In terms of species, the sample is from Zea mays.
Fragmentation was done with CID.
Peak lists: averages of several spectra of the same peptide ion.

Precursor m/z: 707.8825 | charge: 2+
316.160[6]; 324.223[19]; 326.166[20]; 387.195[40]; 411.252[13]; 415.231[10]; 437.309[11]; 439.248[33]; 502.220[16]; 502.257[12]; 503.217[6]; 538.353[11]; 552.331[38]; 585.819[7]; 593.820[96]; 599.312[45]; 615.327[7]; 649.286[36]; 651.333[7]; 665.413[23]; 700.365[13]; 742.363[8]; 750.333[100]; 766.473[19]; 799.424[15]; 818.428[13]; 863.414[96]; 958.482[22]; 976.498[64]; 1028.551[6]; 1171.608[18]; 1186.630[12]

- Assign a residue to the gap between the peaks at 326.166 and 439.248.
  The difference is 113.082, which corresponds to leucine or isoleucine (L/I), residue mass 113.084.

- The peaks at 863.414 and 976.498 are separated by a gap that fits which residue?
  Delta = 113.084; match: leucine or isoleucine (L/I) (residue mass 113.084).

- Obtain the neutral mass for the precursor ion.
  The calculation (m/z − 1.00728) × 2 returns 1413.750 Da.

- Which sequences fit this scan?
  LDPLLLTFDPDR
Match confidence: near certain, 99%
Next best: none close

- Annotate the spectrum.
  324.223 internal-PLL | 326.166 b3 | 387.195 y3 | 411.252 a4 | 437.309 internal-PLLL | 439.248 b4 | 502.220 y4 | 503.217 y4 isotope | 538.353 internal-PLLLT | 552.331 b5 | 593.820 y10 2+ | 649.286 y5 | 651.333 y11 2+ | 665.413 b6 | 750.333 y6 | 863.414 y7 | 958.482 y8-H2O | 976.498 y8 | 1028.551 b9 | 1186.630 y10

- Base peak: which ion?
  m/z 750.333 = y6; the last 6 residues (TFDPDR), charge 1+.

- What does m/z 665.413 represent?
  Assignment for m/z 665.413: b6, i.e. the first 6 residues (LDPLLL), charge 1+.

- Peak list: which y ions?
  y3, y4, y5, y6, y7, y8, y10 and y11.